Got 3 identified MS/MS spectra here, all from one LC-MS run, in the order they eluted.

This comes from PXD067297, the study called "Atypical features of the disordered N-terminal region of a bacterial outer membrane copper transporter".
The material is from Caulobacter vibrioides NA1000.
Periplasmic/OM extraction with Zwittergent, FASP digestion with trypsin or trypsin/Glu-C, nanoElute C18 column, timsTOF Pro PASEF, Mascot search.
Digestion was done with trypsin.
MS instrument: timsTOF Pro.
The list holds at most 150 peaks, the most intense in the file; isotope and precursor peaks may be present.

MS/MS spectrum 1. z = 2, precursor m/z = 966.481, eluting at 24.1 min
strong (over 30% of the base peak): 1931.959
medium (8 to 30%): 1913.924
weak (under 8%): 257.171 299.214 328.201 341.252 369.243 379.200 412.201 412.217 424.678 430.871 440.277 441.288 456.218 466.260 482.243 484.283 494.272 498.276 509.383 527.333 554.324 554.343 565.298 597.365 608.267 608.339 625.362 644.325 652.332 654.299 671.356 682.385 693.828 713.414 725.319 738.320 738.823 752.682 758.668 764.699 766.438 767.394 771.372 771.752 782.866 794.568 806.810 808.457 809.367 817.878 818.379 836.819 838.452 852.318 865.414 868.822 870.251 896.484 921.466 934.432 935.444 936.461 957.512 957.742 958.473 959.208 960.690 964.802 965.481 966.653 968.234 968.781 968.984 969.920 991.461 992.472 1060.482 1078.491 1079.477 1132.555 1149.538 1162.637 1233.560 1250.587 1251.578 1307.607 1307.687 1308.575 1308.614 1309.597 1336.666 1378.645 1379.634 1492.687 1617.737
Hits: {"ALIAANAGTASGYGTDHVSR": 0.99}
Fragment ions: 341.25 a4, 369.24 b4, 498.28 y4, 554.32 b6, 608.34 b7-17, 625.36 b7, 654.30 y13(2+), 682.39 b8, 738.32 y15-17(2+), 738.82 y15-17(2+) iso1, 771.37 y7, 809.37 y17-17(2+), 817.88 y17(2+), 818.38 y17(2+) iso1, 865.41 y18-18(2+), 934.43 y8, 991.46 y9, 1060.48 y10-18, 1078.49 y10, 1149.54 y11, 1233.56 y12-17, 1250.59 y12, 1307.61 y13, 1308.61 y13 iso1, 1378.65 y14, 1492.69 y15, 1617.74 y17-17, 1931.96 prec

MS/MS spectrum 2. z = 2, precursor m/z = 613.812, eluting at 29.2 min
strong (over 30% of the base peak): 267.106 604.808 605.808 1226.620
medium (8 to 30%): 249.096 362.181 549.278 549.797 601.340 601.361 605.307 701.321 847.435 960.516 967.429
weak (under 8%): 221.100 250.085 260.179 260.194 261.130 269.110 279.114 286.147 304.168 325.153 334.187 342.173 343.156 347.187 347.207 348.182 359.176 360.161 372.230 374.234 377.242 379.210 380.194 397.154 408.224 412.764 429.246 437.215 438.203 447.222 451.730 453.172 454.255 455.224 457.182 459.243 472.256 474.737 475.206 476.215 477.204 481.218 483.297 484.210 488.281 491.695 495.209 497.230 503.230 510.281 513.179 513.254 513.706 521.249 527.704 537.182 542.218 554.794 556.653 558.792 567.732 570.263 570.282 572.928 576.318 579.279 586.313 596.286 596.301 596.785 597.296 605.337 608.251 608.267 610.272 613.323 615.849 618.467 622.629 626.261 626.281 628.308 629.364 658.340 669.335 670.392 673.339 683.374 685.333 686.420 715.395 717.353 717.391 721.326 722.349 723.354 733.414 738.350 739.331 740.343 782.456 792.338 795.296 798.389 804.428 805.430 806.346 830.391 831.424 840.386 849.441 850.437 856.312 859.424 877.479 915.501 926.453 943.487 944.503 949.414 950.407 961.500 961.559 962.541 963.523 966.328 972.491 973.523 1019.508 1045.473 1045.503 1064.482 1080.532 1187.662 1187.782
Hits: {"EHLN(deam)MLNNLK": 0.95}
Fragment ions: 249.10 b2-18, 260.19 y2, 267.11 b2, 342.17 int LNN, 362.18 b3-18, 374.23 y3, 380.19 b3, 475.21 b8-18(2+), 477.20 b4-18, 484.21 b8(2+), 488.28 y4, 495.21 b4, 549.28 y9(2+), 601.36 y5, 604.81 prec-18(2+), 605.31 prec-18(2+) iso1, 608.25 b5-18, 626.26 b5, 715.40 y6-17, 721.33 b6-18, 739.33 b6, 830.39 y7-17, 847.44 y7, 943.49 y8-17, 949.41 b8-18, 950.41 b8-17, 960.52 y8, 967.43 b8, 1080.53 y9-17, 1226.62 prec

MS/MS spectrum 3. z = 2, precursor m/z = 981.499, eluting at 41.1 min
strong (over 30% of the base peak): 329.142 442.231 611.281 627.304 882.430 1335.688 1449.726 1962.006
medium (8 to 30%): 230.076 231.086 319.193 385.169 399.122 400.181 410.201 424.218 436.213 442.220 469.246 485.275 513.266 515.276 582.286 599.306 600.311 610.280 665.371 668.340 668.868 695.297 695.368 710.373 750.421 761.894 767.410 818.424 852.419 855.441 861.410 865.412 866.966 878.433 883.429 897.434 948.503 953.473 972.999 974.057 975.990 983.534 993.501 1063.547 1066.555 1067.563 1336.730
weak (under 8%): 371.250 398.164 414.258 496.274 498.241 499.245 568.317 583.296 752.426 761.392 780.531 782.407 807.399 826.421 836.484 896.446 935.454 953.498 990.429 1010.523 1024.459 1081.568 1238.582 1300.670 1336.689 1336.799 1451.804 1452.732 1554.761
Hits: {"DNVLANPTALADGTLSAYR": 0.99}
Fragment ions: 230.08 b2, 329.14 b3, 424.22 b4-18, 442.23 b4, 485.28 a5, 513.27 b5, 610.28 b6-17, 627.30 b6, 668.34 y13(2+), 710.37 y6, 767.41 y7, 807.40 b8-18, 865.41 y8-17, 866.97 y17(2+), 878.43 b9-18, 882.43 y8, 883.43 y8 iso1, 896.45 b9, 935.45 y9-18, 953.47 y9, 973.00 prec-17(2+), 1063.55 b11-17, 1066.56 y10, 1067.56 y10 iso1, 1335.69 y13, 1336.69 y13 iso1, 1449.73 y14